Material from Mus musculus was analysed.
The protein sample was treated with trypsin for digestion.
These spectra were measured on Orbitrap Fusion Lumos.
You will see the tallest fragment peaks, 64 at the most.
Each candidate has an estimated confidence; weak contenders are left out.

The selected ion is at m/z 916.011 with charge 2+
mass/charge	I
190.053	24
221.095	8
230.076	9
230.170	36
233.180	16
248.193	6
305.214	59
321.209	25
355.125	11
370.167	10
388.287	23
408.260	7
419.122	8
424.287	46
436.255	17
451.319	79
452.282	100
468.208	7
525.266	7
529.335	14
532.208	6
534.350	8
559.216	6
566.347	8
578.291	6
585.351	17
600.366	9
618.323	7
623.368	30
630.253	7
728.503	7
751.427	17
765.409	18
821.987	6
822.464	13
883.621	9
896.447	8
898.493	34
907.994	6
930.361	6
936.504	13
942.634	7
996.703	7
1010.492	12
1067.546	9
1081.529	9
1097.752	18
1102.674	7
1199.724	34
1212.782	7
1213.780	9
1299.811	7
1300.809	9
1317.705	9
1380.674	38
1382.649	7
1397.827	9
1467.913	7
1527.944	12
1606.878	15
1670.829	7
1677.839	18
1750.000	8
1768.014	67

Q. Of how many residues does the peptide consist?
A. Residue count: 10.

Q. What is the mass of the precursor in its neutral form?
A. Evaluating 2 × (m/z − 1.00728) gives 1830.007 Da.

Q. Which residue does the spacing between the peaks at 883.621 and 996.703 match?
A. With a residue mass of 113.084, leucine or isoleucine (L/I) matches the gap of 113.082.

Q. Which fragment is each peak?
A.
- y1, 451.32
- y2, 883.62
- y3, 996.70
- y4, 1097.75
- y5, 1212.78
- y6, 1299.81
- b1, 190.05
- b3, 419.12
- b4, 532.21
- b3-CH4SO, 355.13
- b4-CH4SO, 468.21
- cleaved tag, 305.21
- y5 M+1, 1213.78
- y6 M+1, 1300.81

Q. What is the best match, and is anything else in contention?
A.
- [+42.0106]-M[+15.9949]DNLSDTLK[+304.2071]K[+304.2071] (prob. 99%)

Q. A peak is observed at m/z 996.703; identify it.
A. The peak at m/z 996.703 comes from y3, that is, the last 3 residues (LKK), charge 1+.

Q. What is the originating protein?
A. Rap1 GTPase-GDP dissociation stimulator 1 (Rap1gds1, E9Q912), residues 1 to 10 (other genes whose proteins hold it: 1).

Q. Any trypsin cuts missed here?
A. Missed after K9; count 1.